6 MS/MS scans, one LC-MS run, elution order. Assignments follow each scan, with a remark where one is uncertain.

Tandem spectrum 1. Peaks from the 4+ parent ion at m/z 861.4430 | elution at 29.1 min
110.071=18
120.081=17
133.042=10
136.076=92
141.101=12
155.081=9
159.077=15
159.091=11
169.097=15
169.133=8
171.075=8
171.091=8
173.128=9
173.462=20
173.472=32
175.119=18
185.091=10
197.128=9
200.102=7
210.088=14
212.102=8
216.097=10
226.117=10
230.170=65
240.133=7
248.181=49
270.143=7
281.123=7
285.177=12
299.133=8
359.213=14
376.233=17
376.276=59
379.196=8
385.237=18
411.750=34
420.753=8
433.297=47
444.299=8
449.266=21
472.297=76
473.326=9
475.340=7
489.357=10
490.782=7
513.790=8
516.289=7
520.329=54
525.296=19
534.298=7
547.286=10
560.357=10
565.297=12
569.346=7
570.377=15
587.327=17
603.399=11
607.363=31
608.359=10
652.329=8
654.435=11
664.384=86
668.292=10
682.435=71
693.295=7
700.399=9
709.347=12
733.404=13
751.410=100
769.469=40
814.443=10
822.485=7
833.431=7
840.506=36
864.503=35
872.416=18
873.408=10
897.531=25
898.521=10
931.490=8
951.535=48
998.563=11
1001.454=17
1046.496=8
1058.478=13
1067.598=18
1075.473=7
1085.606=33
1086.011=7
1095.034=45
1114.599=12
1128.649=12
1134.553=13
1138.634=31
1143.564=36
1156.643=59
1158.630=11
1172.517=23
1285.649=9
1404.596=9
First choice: [TMT6plex]-EIPISAGTSAPPPSSVSGYEGNYSLSGSSGK[TMT6plex] selected as M+1
Confidence: near certain, 98%
Molecular formula: C144[13C]8H239N35[15N]2O53 | Species: Chaetomium thermophilum
Assigned peaks: 376.276 y1, 433.297 y2, 520.329 y3, 607.363 y4, 664.384 y5, 751.410 y6, 864.503 y7, 951.535 y8, 1114.599 y9, 1285.649 y11, 1046.496 y19^2, 1095.034 y20^2, 1143.564 y21^2, 359.213 b1, 472.297 b2, 569.346 b3, 682.435 b4, 769.469 b5, 840.506 b6, 897.531 b7, 998.563 b8, 1085.606 b9, 1156.643 b10, 733.404 y6-H2O, 1134.553 y21-H2O^2, 822.485 b6-H2O, 1067.598 b9-H2O, 1138.634 b10-H2O, 444.299 a2, 654.435 a4, 1128.649 a10, 141.101 internal-AP-CO, 159.077 internal-SA, 169.097 internal-AP, 185.091 internal-PS, 216.097 internal-SAG, 379.196 internal-PPPS, 565.297 internal-PPPSSV, 136.076 Y immonium, 230.170 intact tag

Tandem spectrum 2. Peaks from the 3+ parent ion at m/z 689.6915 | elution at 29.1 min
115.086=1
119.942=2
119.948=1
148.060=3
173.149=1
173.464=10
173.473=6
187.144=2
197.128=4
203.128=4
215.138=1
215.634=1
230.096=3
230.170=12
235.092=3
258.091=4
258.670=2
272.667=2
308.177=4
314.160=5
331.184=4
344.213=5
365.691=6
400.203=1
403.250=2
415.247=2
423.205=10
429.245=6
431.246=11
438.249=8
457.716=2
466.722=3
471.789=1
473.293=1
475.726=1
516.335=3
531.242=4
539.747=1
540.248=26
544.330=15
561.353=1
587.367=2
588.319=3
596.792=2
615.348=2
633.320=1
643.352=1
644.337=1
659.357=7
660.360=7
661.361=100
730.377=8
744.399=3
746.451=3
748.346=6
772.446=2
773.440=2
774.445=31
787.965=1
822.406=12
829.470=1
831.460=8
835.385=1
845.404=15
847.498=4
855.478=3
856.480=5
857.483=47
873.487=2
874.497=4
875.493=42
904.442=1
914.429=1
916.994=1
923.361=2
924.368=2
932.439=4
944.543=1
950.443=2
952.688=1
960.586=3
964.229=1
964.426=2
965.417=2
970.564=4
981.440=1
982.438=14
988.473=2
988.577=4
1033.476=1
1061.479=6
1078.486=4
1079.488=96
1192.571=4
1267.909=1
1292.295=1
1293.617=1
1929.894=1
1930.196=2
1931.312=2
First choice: [TMT6plex]-NSLN[Deamidated]ITLPC[Carbamidomethyl]K[TMT6plex]DDSE selected as M+2
Confidence: very likely, 90%
Molecular formula: C81[13C]8H147N19[15N]2O32S | Species: Chaetomium thermophilum
Assigned peaks: 148.060 y1, 235.092 y2, 822.406 y5, 982.438 y6, 1079.488 y7, 540.248 y7^2, 1192.571 y8, 596.792 y8^2, 1293.617 y9, 344.213 b1, 431.246 b2, 544.330 b3, 659.357 b4, 772.446 b5, 873.487 b6, 964.426 y6-H2O, 965.417 y6-NH3, 1061.479 y7-H2O, 531.242 y7-H2O^2, 855.478 b6-H2O, 403.250 a2, 516.335 a3, 588.319 internal-K[TMT6plex]DD, 615.348 internal-PC[Carbamidomethyl]K[TMT6plex], 633.320 internal-C[Carbamidomethyl]K[TMT6plex]D, 730.377 internal-PC[Carbamidomethyl]K[TMT6plex]D, 748.346 internal-C[Carbamidomethyl]K[TMT6plex]DD, 845.404 internal-PC[Carbamidomethyl]K[TMT6plex]DD, 932.439 internal-PC[Carbamidomethyl]K[TMT6plex]DDS, 230.170 intact tag, 660.360 b4 isotope, 661.361 b4 2nd isotope, 856.480 b6-H2O isotope, 857.483 b6-H2O 2nd isotope, 874.497 b6 isotope, 875.493 b6 2nd isotope

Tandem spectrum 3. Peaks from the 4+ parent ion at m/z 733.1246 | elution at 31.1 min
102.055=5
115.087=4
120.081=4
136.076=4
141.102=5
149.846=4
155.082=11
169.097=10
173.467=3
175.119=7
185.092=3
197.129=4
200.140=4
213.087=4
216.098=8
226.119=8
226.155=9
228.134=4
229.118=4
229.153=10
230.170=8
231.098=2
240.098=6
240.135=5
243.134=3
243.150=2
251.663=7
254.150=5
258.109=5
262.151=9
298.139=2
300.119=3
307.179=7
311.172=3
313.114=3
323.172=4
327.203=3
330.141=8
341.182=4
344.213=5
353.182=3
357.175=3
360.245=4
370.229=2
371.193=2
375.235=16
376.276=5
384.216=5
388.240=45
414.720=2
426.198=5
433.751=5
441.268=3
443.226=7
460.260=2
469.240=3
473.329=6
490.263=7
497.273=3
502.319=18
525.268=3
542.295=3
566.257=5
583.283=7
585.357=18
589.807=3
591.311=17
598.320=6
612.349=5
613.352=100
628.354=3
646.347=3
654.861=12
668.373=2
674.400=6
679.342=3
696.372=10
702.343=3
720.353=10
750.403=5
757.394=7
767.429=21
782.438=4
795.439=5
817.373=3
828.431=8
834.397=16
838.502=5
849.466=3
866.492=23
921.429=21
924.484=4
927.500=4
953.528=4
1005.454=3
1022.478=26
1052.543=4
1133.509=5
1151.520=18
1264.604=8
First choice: [TMT6plex]-GTPQPGVSQNLVEQLETSNETDISR selected as M+1
Confidence: near certain, 98%
Molecular formula: C119[13C]4H203N34[15N]O47 | Species: Chaetomium thermophilum
Assigned peaks: 175.119 y1, 262.151 y2, 375.235 y3, 490.263 y4, 591.311 y5, 720.353 y6, 834.397 y7, 921.429 y8, 1022.478 y9, 1151.520 y10, 1264.604 y11, 388.240 b2, 613.352 b4, 767.429 b6, 866.492 b7, 953.528 b8, 702.343 y6-H2O, 817.373 y7-NH3, 1005.454 y9-NH3, 1133.509 y10-H2O, 370.229 b2-H2O, 750.403 b6-NH3, 849.466 b7-NH3, 360.245 a2, 585.357 a4, 838.502 a7, 155.082 internal-PG, 200.140 internal-NL-CO, 213.087 internal-ET-H2O, 216.098 internal-SQ, 226.119 internal-PQ, 228.134 internal-NL, 229.118 internal-VE, 231.098 internal-ET, 240.098 internal-EQ-H2O, 243.134 internal-LE, 254.150 internal-PGV, 258.109 internal-EQ, 323.172 internal-PQP, 327.203 internal-NLV, 330.141 internal-SQN, 341.182 internal-PGVS, 353.182 internal-EQL-H2O, 357.175 internal-VEQ, 371.193 internal-EQL, 443.226 internal-SQNL, 469.240 internal-PGVSQ, 583.283 internal-PGVSQN, 102.055 E immonium, 230.170 intact tag

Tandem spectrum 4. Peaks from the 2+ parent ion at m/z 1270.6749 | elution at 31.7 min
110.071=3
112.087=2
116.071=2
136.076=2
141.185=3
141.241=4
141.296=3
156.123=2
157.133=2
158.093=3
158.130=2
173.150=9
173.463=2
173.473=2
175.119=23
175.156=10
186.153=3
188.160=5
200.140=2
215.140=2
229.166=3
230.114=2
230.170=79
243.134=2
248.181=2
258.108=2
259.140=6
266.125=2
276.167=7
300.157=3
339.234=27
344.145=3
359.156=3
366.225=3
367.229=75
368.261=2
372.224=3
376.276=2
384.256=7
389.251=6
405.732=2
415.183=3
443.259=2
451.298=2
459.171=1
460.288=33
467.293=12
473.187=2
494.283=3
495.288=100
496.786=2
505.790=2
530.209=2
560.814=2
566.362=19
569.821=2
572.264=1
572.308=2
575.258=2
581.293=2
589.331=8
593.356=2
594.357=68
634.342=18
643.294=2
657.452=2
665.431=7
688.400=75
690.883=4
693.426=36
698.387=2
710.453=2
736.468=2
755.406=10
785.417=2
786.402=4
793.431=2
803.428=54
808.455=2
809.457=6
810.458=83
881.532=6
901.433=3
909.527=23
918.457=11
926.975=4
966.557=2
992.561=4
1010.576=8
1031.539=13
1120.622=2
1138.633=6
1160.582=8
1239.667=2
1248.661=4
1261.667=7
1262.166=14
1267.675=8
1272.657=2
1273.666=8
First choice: [TMT6plex]-HQVVNVTQEIEIDDVEALTR selected as M+3
Confidence: toss-up, 45%
Next best: [TMT6plex]-HQVVN[Deamidated]VTQEIEIDDVEALTR selected as M+2 (toss-up, 45%); [TMT6plex]-HQVVNVTQ[Deamidated]EIEIDDVEALTR selected as M+2 (long shot, 10%)
A deamidated peptide is hard to tell from a heavier isotope of the unmodified one.
Species: Chaetomium thermophilum
Assigned peaks (top candidate): 175.119 y1, 276.167 y2, 389.251 y3, 460.288 y4, 589.331 y5, 688.400 y6, 803.428 y7, 918.457 y8, 1031.539 y9, 1160.582 y10, 1273.666 y11, 367.229 b1, 495.288 b2, 594.357 b3, 693.426 b4, 810.458 b12^2, 158.093 y1-NH3, 259.140 y2-NH3, 372.224 y3-NH3, 443.259 y4-NH3, 572.308 y5-NH3, 785.417 y7-H2O, 786.402 y7-NH3, 901.433 y8-NH3, 339.234 a1, 467.293 a2, 566.362 a3, 665.431 a4, 215.140 internal-LT, 230.114 internal-TQ, 243.134 internal-EI, 258.108 internal-QE, 300.157 internal-VEA, 344.145 internal-IDD, 359.156 internal-TQE, 415.183 internal-DVEA, 459.171 internal-DDVE, 473.187 internal-EIDD, 110.071 H immonium, 112.087 R-NH3 immonium, 230.170 intact tag

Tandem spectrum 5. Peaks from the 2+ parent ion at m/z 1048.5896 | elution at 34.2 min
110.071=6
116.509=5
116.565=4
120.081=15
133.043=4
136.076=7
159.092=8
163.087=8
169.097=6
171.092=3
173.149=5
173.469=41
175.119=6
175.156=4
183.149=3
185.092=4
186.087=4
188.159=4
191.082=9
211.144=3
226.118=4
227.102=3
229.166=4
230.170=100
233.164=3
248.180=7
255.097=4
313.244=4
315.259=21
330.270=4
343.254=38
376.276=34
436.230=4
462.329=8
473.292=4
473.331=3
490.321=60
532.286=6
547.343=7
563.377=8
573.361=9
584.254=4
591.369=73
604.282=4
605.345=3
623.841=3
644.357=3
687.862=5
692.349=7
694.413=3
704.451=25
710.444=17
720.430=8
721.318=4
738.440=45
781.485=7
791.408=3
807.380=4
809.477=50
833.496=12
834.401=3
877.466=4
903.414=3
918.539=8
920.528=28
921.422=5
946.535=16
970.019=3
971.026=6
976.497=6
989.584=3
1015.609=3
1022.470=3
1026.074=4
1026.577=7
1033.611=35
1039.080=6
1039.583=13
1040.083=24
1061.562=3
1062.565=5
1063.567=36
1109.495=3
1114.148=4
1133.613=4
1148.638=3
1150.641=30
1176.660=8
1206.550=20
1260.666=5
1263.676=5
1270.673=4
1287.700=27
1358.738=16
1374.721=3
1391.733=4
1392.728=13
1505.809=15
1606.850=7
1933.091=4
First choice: [TMT6plex]-LFTFAHN[Deamidated]LSEITNK[TMT6plex] selected as M+2
Confidence: very likely, 90%
Molecular formula: C91[13C]8H154N20[15N]2O27 | Species: Chaetomium thermophilum
Assigned peaks: 376.276 y1, 704.451 y4, 833.496 y5, 920.528 y6, 1033.611 y7, 1148.638 y8, 343.254 b1, 490.321 b2, 591.369 b3, 738.440 b4, 809.477 b5, 946.535 b6, 1061.562 b7, 473.292 y2-NH3, 1015.609 y7-H2O, 573.361 b3-H2O, 720.430 b4-H2O, 315.259 a1, 462.329 a2, 563.377 a3, 710.444 a4, 781.485 a5, 918.539 a6, 1039.080 precursor-NH3^2, 110.071 H immonium, 120.081 F immonium, 230.170 intact tag, 1039.583 precursor-NH3^2 isotope, 1040.083 precursor-NH3^2 2nd isotope, 1062.565 b7 isotope, 1063.567 b7 2nd isotope

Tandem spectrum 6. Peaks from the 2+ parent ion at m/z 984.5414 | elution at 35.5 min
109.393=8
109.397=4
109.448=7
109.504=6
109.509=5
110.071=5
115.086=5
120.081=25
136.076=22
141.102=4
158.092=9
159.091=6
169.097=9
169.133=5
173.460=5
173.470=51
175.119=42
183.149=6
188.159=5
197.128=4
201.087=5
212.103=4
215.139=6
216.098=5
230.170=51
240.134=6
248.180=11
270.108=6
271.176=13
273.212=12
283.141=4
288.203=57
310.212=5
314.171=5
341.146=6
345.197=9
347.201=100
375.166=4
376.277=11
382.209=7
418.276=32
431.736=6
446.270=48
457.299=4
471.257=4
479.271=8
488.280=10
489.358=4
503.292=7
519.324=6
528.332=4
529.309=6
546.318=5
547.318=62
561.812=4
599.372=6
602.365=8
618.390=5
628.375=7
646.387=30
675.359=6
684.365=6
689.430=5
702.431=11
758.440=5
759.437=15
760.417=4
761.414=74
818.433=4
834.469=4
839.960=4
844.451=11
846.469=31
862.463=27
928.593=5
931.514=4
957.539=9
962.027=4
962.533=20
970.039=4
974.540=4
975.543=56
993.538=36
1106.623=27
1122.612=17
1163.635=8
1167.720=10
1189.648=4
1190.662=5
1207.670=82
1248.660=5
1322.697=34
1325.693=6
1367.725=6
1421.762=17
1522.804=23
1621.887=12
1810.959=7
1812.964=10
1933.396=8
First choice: [TMT6plex]-N[Deamidated]VTVDTLFSGTLAEIR selected as M+2
Confidence: very likely, 90%
Molecular formula: C84[13C]4H145N20[15N]O29 | Species: Chaetomium thermophilum
Assigned peaks: 175.119 y1, 288.203 y2, 488.280 y4, 759.437 y7, 846.469 y8, 993.538 y9, 1106.623 y10, 1207.670 y11, 1322.697 y12, 1421.762 y13, 1522.804 y14, 1621.887 y15, 345.197 b1, 158.092 y1-NH3, 271.176 y2-NH3, 471.257 y4-NH3, 974.540 precursor-H2O^2, 314.171 internal-LAE, 120.081 F immonium, 230.170 intact tag

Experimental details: Sample: Thermochaetoides thermophila. Sample conditions: strain: CGMCC 3.17990; material: mycelium; medium: CCM medium; time: 3 days growth; temperature: 30, 50 and 55 °C mixed in one TMT set; fraction: 2. Digest: trypsin. Instrument: Q Exactive Plus; fragmentation: HCD.